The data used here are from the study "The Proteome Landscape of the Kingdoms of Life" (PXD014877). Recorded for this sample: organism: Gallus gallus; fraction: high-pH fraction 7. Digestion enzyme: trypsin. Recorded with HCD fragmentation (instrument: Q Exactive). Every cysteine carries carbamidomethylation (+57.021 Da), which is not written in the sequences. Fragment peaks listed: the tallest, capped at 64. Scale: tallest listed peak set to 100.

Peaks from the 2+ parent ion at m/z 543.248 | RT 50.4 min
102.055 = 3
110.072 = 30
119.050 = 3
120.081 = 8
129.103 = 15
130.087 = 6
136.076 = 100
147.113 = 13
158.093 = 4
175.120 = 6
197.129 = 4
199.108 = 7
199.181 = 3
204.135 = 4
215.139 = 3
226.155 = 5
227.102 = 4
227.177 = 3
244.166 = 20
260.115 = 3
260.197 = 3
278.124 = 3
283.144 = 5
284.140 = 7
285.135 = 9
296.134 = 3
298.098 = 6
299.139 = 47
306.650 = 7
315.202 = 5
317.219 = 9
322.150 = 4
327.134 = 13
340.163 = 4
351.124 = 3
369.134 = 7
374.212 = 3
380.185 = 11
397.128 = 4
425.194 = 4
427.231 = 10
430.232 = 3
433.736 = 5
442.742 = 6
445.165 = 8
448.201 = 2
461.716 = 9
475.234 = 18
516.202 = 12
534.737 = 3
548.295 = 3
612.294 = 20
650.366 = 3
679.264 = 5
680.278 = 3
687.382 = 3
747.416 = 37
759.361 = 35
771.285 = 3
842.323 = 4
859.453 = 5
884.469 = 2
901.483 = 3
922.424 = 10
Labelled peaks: y1 +K (147.113); y2 +P (244.166); y3 +A (315.202); y4 +C (475.234); y5 +H (612.294); y5(2+) (306.650); y6 +F (759.361); y6(2+) (380.185); y7 +Y (922.424); y7(2+) (461.716); b2 +YY (327.134); b6 (842.323); y1-H2O (129.103); y1-NH3 (130.087); y2-H2O (226.155); a2 (299.139); precursor-NH3(2+) (534.737); internal FH (285.135); internal HC (298.098); internal HCA (369.134); internal FHC (445.165); internal YFH (448.201); internal FHCA (516.202); Imm-H (110.072); Imm-F (120.081); Imm-Y (136.076)
Potential peptides:
1) YYFHCAPK | secure
Mods: only the fixed ones; Theoretical neutral mass: 1084.4800 Da; Intensity explained: 69%; Bonds covered: 7 of 7; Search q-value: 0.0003